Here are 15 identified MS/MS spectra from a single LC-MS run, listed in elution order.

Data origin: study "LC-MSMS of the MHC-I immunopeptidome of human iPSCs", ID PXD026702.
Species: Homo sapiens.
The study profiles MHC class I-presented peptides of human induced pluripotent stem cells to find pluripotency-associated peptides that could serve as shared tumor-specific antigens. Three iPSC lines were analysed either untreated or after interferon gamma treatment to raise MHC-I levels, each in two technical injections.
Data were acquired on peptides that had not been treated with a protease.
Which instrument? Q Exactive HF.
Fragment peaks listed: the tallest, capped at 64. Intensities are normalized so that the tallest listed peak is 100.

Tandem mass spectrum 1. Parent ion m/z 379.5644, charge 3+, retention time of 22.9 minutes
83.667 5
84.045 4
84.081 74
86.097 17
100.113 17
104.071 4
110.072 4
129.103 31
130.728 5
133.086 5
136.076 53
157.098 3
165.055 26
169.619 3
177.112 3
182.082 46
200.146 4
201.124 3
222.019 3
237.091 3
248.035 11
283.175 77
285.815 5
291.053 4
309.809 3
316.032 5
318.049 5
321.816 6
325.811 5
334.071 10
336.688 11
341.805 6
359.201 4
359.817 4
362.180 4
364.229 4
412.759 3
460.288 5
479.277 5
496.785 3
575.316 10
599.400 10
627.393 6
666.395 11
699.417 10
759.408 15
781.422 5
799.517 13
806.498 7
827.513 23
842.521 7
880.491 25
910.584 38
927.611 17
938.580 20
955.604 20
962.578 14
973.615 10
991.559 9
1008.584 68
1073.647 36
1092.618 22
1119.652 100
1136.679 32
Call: KKVDRKSLY
Confidence: almost certain, 99%
Next best: n/a
Peak assignments: 84.081 -> imm. K-NH3, 1008.584 -> y(8), 136.076 -> imm. Y, 182.082 -> y(1), 1136.679 -> parent, 129.103 -> b(2)²⁺, 880.491 -> y(7), 955.604 -> b(8), 938.580 -> b(8)-NH3, 927.611 -> a(8), 86.097 -> imm. L/I, 666.395 -> y(5), 599.400 -> a(5), 991.559 -> y(8)-NH3, 842.521 -> b(7), 627.393 -> b(5), 781.422 -> y(6), 412.759 -> b(7)-H2O²⁺

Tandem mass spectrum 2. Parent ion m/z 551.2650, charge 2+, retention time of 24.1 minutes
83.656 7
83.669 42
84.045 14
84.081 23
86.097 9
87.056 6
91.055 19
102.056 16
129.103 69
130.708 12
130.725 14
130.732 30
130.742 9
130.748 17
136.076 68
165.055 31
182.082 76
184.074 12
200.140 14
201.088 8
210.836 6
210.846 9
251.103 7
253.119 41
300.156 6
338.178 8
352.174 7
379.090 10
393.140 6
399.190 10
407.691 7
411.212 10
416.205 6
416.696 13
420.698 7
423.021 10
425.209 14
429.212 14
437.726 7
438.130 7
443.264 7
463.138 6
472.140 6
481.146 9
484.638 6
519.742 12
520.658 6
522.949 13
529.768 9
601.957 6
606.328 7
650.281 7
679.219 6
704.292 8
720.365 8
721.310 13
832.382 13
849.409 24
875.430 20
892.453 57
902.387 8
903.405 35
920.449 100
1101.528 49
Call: AKKDYNEAY
Confidence: almost certain, 99%
Next best: n/a
Peak assignments: 920.449 -> b(8), 182.082 -> y(1), 136.076 -> imm. Y, 892.453 -> a(8), 1101.528 -> parent, 253.119 -> y(2), 849.409 -> b(7), 84.081 -> imm. K-NH3, 102.056 -> imm. E, 425.209 -> b(7)²⁺, 200.140 -> b(2), 84.045 -> imm. E-H2O, 416.696 -> b(7)-NH3²⁺, 832.382 -> b(7)-NH3, 720.365 -> b(6), 902.387 -> y(7), 606.328 -> b(5), 443.264 -> b(4), 352.174 -> b(6)-NH3²⁺, 416.205 -> b(7)-H2O²⁺, 393.140 -> DYN internal, 87.056 -> imm. N

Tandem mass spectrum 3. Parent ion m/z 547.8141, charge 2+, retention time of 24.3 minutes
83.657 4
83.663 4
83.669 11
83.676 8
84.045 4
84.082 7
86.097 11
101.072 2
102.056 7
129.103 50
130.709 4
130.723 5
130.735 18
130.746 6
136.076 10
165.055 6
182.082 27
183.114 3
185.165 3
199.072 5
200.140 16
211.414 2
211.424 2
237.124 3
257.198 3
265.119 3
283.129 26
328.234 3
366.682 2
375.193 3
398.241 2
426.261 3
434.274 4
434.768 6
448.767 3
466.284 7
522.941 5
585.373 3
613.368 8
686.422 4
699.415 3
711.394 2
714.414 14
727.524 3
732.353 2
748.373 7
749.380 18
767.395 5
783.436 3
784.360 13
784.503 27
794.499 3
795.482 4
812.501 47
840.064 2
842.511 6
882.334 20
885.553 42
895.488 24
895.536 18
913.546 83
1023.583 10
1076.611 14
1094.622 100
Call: AKKKENITY
Confidence: almost certain, 99%
Next best: n/a
Peak assignments: 1094.622 -> parent, 913.546 -> b(8), 812.501 -> b(7), 885.553 -> a(8), 182.082 -> y(1), 784.503 -> a(7), 283.129 -> y(2), 895.488 -> y(7), 895.536 -> b(8)-H2O, 749.380 -> y(6)-H2O, 200.140 -> b(2), 86.097 -> imm. L/I, 136.076 -> imm. Y, 1023.583 -> y(8), 102.056 -> imm. E, 84.082 -> imm. K-NH3, 767.395 -> y(6), 84.045 -> imm. E-H2O, 795.482 -> b(7)-NH3, 448.767 -> b(8)-NH3²⁺, 375.193 -> y(6)-H2O²⁺, 265.119 -> y(2)-H2O, 585.373 -> b(5), 183.114 -> b(2)-NH3, 699.415 -> b(6), 257.198 -> KK internal, 328.234 -> b(3), 398.241 -> b(7)-NH3²⁺

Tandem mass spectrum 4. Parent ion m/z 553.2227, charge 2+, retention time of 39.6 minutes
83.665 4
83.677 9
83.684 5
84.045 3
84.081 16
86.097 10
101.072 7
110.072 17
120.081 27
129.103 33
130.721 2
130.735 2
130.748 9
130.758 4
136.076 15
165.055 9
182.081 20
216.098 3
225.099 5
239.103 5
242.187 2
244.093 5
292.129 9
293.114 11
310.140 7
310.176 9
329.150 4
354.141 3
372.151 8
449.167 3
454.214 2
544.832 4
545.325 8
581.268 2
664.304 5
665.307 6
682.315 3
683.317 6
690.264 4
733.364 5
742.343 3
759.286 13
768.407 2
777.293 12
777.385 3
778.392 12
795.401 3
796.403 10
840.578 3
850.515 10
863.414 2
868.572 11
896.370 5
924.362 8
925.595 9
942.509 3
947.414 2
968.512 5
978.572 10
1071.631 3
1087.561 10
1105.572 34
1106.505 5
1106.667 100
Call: RSDGC(cam)GGSFY
Confidence: highly likely, 90%
Next best: n/a
Peak assignments: 120.081 -> imm. F, 182.081 -> y(1), 136.076 -> imm. Y, 759.286 -> b(8)-H2O, 777.293 -> b(8), 924.362 -> b(9), 896.370 -> a(9), 329.150 -> y(2), 690.264 -> b(7)
Probably mixed in: KQKRITLGY, 2+, precursor 553.84. Ions: 239.103 -> y(2), 850.515 -> y(7), 868.572 -> b(7), 925.595 -> b(8), 978.572 -> y(8)

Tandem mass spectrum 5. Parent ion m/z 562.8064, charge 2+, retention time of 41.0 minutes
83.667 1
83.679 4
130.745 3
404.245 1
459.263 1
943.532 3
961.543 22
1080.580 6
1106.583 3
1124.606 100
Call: TSERTVLRY
Confidence: highly likely, 90%
Next best: n/a
Peak assignments: 1124.606 -> parent, 943.532 -> b(8), 404.245 -> y(6)²⁺

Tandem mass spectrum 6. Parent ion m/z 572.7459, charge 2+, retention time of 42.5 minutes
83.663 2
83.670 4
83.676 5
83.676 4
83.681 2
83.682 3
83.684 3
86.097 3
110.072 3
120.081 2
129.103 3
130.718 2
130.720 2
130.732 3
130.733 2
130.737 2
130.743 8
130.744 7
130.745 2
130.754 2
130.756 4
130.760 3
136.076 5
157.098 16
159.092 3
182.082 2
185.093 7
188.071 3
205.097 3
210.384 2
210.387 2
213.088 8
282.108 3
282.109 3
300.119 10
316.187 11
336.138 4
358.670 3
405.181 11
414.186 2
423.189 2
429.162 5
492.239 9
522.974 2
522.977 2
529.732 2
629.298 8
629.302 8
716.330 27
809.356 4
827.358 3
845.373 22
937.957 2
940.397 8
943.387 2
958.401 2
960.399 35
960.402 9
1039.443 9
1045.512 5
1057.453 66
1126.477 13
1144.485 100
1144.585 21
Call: SPDESHRMW
Confidence: almost certain, 99%
Next best: n/a
Peak assignments: 1144.485 -> parent, 1057.453 -> y(8), 960.399 -> y(7), 716.330 -> y(5), 845.373 -> y(6), 157.098 -> a(2), 405.181 -> b(7)²⁺, 300.119 -> b(3), 492.239 -> y(3), 1039.443 -> y(8)-H2O, 629.298 -> y(4), 940.397 -> b(8), 213.088 -> PD internal, 185.093 -> b(2), 429.162 -> b(4), 809.356 -> b(7), 336.138 -> y(2), 110.072 -> imm. H, 827.358 -> y(6)-H2O, 159.092 -> imm. W, 205.097 -> y(1), 358.670 -> y(5)²⁺, 282.108 -> b(3)-H2O, 423.189 -> y(6)²⁺, 414.186 -> y(6)-H2O²⁺

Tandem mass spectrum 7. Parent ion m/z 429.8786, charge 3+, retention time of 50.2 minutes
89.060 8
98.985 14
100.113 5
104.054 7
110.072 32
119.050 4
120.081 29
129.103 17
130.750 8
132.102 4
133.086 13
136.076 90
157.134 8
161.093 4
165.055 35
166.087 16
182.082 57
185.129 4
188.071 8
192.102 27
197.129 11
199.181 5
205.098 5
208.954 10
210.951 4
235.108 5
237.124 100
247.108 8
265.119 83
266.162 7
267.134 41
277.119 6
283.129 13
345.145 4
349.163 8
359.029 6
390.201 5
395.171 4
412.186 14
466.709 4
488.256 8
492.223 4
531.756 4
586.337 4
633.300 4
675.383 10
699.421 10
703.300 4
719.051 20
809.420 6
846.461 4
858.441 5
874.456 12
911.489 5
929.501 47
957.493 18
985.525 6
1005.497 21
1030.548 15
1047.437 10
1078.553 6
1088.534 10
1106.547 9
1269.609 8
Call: HKFAKDFMTY
Confidence: highly likely, 90%
Next best: n/a
Peak assignments: 136.076 -> imm. Y, 265.119 -> y(2)-H2O, 182.082 -> y(1), 110.072 -> imm. H, 120.081 -> imm. F, 1005.497 -> b(8), 283.129 -> y(2), 874.456 -> b(7), 1088.534 -> b(9)-H2O, 1106.547 -> b(9), 104.054 -> imm. M, 266.162 -> b(2), 1078.553 -> a(9), 846.461 -> a(7)

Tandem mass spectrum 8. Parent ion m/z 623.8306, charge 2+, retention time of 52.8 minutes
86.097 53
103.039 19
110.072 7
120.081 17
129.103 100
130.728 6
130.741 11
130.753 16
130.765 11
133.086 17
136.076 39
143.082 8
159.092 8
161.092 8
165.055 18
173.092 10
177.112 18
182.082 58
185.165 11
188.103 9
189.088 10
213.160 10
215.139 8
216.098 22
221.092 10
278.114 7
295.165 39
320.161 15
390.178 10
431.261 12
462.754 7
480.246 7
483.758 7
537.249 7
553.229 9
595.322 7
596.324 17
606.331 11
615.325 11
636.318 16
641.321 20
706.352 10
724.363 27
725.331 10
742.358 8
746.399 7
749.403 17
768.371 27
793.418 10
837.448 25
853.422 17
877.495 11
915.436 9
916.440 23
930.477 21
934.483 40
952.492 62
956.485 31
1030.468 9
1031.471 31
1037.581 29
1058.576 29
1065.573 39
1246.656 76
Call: TSKYNMKVLY
Confidence: almost certain, 99%
Next best: n/a
Peak assignments: 1246.656 -> parent, 952.492 -> b(8), 182.082 -> y(1), 86.097 -> imm. L/I, 934.483 -> b(8)-H2O, 136.076 -> imm. Y, 295.165 -> y(2), 1065.573 -> b(9), 1037.581 -> a(9), 1058.576 -> y(8), 930.477 -> y(7), 853.422 -> b(7), 725.331 -> b(6), 189.088 -> b(2), 161.092 -> a(2), 537.249 -> KYNM internal, 480.246 -> b(4)

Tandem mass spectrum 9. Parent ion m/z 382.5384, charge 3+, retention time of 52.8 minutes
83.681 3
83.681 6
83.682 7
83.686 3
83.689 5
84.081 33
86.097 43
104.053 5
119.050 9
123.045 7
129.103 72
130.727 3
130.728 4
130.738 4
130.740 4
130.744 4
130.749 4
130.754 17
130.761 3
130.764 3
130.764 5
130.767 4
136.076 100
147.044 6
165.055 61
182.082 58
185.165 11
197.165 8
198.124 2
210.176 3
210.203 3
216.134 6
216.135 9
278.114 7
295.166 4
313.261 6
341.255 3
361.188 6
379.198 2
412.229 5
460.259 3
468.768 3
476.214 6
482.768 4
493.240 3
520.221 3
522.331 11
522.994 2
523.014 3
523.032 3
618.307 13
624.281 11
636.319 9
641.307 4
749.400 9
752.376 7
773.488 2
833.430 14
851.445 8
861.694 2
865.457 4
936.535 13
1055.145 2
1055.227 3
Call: SKYNMKVLY
Confidence: almost certain, 98%
Next best: n/a
Peak assignments: 136.076 -> imm. Y, 182.082 -> y(1), 86.097 -> imm. L/I, 84.081 -> imm. K-NH3, 833.430 -> b(7)-H2O, 624.281 -> b(5), 522.331 -> y(4), 851.445 -> b(7), 278.114 -> YN internal, 752.376 -> b(6), 476.214 -> b(4)-NH3, 216.134 -> b(2), 361.188 -> b(3)-H2O, 104.053 -> imm. M, 295.166 -> y(2), 482.768 -> b(8)²⁺, 493.240 -> b(4), 341.255 -> KVL internal, 379.198 -> b(3), 198.124 -> b(2)-H2O

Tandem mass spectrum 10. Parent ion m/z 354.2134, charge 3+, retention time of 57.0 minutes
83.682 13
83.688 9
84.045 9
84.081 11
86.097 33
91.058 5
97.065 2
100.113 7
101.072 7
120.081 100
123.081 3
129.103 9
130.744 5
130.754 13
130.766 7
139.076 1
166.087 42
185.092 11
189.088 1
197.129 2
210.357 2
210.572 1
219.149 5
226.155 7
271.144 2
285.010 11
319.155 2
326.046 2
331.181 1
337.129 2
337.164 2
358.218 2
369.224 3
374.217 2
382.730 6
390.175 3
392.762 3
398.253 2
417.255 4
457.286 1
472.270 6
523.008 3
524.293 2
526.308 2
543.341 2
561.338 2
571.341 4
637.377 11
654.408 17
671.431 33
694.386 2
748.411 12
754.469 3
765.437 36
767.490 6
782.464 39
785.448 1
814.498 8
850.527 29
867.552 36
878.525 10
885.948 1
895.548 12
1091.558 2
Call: KQRLQQLF
Confidence: highly likely, 90%
Next best: n/a
Peak assignments: 120.081 -> imm. F, 166.087 -> y(1), 782.464 -> b(6), 765.437 -> b(6)-NH3, 867.552 -> a(7), 86.097 -> imm. L/I, 654.408 -> b(5), 895.548 -> b(7), 637.377 -> b(5)-NH3, 84.081 -> imm. K-NH3, 878.525 -> b(7)-NH3, 84.045 -> imm. Q-NH3, 101.072 -> imm. Q, 382.730 -> b(6)-H2O²⁺, 754.469 -> a(6), 526.308 -> QRLQ internal, 398.253 -> QRL internal

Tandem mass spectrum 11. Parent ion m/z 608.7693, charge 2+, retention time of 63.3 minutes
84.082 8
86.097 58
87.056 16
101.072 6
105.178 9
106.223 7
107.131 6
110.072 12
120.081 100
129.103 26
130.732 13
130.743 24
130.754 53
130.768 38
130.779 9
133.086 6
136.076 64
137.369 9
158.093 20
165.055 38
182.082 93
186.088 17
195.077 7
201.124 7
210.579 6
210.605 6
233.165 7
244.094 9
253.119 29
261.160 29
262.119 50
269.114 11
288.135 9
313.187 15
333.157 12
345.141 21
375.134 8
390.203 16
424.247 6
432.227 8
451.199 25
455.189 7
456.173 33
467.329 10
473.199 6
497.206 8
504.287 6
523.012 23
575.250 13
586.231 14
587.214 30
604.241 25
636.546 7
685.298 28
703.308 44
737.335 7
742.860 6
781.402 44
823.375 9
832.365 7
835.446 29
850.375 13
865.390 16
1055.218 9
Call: QTDQMVFNAY
Confidence: almost certain, 99%
Next best: n/a
Peak assignments: 120.081 -> imm. F, 182.082 -> y(1), 136.076 -> imm. Y, 262.119 -> FN internal, 703.308 -> b(6), 456.173 -> b(4)-NH3, 587.214 -> b(5)-NH3, 253.119 -> y(2), 685.298 -> b(6)-H2O, 604.241 -> b(5), 345.141 -> b(3), 158.093 -> NA-CO internal, 186.088 -> NA internal, 87.056 -> imm. N, 586.231 -> b(5)-H2O, 850.375 -> b(7), 333.157 -> FNA internal, 244.094 -> DQ internal, 375.134 -> DQM internal, 497.206 -> y(4)-NH3, 432.227 -> VFNA internal, 455.189 -> b(4)-H2O, 832.365 -> b(7)-H2O, 473.199 -> b(4), 101.072 -> a(1)

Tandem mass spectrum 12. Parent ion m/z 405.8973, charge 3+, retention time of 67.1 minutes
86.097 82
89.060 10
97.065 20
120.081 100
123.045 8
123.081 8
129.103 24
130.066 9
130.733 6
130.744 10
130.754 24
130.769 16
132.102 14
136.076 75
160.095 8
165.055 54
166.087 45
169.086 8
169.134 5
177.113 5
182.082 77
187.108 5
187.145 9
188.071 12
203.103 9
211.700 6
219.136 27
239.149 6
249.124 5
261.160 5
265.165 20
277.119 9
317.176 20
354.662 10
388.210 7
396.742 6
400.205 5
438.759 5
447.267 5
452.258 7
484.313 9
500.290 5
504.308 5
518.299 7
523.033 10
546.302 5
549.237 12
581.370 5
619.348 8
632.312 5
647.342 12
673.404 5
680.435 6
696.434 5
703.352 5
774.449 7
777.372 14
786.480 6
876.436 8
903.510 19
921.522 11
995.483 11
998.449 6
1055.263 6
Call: KKYGPVFTIY
Confidence: almost certain, 99%
Next best: n/a
Peak assignments: 120.081 -> imm. F, 86.097 -> imm. L/I, 182.082 -> y(1), 136.076 -> imm. Y, 129.103 -> b(2)²⁺, 903.510 -> b(8)-H2O, 921.522 -> b(8), 452.258 -> b(8)-H2O²⁺, 239.149 -> b(4)²⁺, 673.404 -> b(6), 249.124 -> FT internal

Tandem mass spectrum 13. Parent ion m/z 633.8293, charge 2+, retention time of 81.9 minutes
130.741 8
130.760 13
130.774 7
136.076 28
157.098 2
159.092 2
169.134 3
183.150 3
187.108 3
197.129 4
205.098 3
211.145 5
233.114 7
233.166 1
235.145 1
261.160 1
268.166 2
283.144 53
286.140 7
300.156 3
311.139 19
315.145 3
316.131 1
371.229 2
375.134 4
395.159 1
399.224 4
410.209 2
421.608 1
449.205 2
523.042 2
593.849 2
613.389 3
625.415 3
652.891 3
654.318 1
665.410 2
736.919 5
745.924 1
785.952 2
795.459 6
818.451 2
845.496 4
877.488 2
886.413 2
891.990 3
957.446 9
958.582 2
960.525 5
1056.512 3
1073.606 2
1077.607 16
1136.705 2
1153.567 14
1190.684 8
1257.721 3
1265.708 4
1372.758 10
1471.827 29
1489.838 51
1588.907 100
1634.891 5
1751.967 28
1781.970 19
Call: LPVADYFKQW
Confidence: highly likely, 90%
Next best: n/a
Peak assignments: 136.076 -> imm. Y, 1153.567 -> y(9), 957.446 -> y(7), 211.145 -> b(2), 1056.512 -> y(8), 205.098 -> y(1), 183.150 -> a(2), 315.145 -> y(2)-H2O, 159.092 -> imm. W, 886.413 -> y(6), 316.131 -> y(2)-NH3

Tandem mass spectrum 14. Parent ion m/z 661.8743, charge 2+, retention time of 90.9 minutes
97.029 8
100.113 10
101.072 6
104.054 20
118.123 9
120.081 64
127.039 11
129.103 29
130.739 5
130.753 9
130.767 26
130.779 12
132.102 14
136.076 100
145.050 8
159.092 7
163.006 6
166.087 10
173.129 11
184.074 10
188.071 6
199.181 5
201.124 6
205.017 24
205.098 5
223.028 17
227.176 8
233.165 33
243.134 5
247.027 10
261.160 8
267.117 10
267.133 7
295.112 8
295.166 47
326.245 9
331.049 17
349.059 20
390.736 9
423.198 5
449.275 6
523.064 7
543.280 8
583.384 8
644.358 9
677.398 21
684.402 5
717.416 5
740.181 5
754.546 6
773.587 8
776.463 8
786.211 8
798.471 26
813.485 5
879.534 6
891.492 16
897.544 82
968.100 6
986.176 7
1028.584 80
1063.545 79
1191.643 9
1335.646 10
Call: KLIDLSQVMYL
Confidence: almost certain, 99%
Next best: n/a
Peak assignments: 136.076 -> imm. Y, 897.544 -> b(8), 1028.584 -> b(9), 1063.545 -> y(9)-H2O, 295.166 -> y(2), 798.471 -> b(7), 104.054 -> imm. M, 132.102 -> y(1), 173.129 -> LS-CO internal, 267.117 -> MY-CO internal, 390.736 -> b(7)-H2O²⁺, 1191.643 -> b(10), 583.384 -> b(5), 227.176 -> LI internal, 295.112 -> MY internal, 101.072 -> imm. Q, 201.124 -> LS internal, 449.275 -> b(8)²⁺, 879.534 -> b(8)-H2O, 199.181 -> LI-CO internal

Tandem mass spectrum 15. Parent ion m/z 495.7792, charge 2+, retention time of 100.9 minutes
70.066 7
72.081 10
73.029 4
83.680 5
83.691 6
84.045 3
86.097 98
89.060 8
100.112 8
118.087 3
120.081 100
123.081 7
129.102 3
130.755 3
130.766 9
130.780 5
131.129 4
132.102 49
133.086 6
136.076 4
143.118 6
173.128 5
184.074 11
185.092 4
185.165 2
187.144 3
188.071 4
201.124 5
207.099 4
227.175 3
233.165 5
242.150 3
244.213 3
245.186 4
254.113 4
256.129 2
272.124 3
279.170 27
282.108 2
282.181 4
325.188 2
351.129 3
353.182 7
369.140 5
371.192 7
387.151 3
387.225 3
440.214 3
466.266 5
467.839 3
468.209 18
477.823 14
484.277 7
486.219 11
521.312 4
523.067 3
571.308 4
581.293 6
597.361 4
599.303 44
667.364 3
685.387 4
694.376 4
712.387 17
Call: DPSSVLLFL
Confidence: almost certain, 98%
Next best: n/a
Peak assignments: 120.081 -> imm. F, 86.097 -> imm. L/I, 132.102 -> y(1), 599.303 -> b(6), 279.170 -> y(2), 468.209 -> b(5)-H2O, 712.387 -> b(7), 486.219 -> b(5), 72.081 -> imm. V, 70.066 -> imm. P, 484.277 -> PSSVL internal, 371.192 -> PSSV internal, 581.293 -> b(6)-H2O, 369.140 -> b(4)-H2O, 571.308 -> a(6), 597.361 -> PSSVLL internal, 185.092 -> a(2), 694.376 -> b(7)-H2O, 227.175 -> LL internal, 272.124 -> a(3), 387.225 -> SSVL internal, 387.151 -> b(4), 282.108 -> b(3)-H2O